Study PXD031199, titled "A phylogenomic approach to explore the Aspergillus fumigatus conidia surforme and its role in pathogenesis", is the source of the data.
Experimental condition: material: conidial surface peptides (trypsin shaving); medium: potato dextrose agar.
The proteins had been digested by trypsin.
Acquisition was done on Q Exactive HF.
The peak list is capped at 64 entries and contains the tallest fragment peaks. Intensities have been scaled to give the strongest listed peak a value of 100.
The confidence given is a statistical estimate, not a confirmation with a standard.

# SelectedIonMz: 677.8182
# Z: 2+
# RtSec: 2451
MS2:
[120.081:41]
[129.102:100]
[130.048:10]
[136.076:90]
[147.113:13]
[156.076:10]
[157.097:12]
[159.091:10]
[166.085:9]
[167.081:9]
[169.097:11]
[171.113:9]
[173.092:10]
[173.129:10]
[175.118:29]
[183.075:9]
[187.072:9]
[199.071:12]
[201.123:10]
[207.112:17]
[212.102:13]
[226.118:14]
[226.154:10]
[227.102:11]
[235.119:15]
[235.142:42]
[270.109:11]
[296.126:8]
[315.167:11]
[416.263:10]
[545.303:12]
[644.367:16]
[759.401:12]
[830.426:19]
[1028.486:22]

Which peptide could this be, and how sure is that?
YVDM(ox)ADVEAVAR
Confidence: high, 99%

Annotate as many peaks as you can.
136.076 immonium Y, 235.142 a2, 175.118 y1, 830.426 y8, 644.367 y6, 545.303 y5, 759.401 y7, 416.263 y4

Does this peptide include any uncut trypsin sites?
No.

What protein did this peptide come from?
Eisosome protein 1 (ALT_0790, A0AAN4PBB5, Aspergillus lentulus), residues 458 to 469; number of other genes with the same peptide: 1.